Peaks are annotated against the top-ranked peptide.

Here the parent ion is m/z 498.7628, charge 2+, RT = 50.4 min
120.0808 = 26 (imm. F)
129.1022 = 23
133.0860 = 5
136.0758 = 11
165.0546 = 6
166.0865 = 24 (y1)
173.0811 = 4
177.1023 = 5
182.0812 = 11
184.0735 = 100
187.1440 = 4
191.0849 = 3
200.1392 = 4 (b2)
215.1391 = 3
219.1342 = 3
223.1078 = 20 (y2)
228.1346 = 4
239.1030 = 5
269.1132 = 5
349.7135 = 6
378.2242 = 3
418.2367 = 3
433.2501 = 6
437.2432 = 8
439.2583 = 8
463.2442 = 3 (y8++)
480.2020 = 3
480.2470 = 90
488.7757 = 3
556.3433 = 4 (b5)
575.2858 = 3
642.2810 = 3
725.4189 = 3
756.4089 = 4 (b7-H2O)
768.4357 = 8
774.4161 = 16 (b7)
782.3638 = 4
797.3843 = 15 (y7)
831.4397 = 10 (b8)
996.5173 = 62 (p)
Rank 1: AKKLDSMGF
Match confidence: 0.99
Modifications: none; Precursor error: +0.0 ppm; Matched intensity: 36%; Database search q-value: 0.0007; Protein's organism: Homo sapiens; Neutral mass: 995.511 Da; Stretches of unproven order: K3-D5, S6-M7

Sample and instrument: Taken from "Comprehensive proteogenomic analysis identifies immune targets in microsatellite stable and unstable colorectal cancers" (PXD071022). The sample analysed here came from Homo sapiens. No protease step here; the peptides were measured undigested. Acquisition instrument: Orbitrap Ascend.